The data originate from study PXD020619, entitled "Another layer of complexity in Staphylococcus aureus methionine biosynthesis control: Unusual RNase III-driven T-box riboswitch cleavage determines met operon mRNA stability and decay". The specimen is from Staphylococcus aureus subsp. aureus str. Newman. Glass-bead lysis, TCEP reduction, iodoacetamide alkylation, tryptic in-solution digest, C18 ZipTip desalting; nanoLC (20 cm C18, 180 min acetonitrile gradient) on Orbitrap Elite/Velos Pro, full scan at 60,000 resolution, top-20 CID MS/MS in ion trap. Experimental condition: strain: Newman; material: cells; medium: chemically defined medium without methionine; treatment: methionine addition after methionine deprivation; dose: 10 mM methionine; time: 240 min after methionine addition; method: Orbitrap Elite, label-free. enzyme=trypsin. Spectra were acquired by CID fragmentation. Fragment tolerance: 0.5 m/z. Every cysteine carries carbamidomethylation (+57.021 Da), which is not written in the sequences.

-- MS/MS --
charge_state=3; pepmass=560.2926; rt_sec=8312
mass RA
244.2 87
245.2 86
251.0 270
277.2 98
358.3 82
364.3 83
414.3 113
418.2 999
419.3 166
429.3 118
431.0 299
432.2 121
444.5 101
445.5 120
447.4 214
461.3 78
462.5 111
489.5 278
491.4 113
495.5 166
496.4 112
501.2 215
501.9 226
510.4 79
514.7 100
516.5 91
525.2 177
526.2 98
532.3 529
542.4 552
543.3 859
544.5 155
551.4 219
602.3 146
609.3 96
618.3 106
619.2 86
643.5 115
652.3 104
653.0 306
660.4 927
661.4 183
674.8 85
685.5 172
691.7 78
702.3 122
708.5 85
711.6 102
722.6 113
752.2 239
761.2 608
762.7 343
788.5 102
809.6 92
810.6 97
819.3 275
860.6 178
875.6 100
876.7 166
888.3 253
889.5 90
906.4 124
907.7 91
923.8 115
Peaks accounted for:
y4: 418.2
y5: 532.3
y6: 660.4
y8: 860.6
y8++: 431.0
y9++: 495.5
y11++: 618.3
y13++: 711.6
y14++: 761.2
b6: 543.3
b9: 906.4
b10++: 510.4
b13++: 674.8
y4 isotope: 419.3
b6 isotope: 544.5
y6 isotope: 661.4
Possible identities: {"SAVDAVFESIQNSLAK": "firm, 99%"}
PTMs: none
Elemental formula: C73H119N19O26
Matched intensity: 43%
Bond coverage: 11 of 15
Measured neutral mass: 1677.856 Da
Peptide ends: one end was not made by the enzyme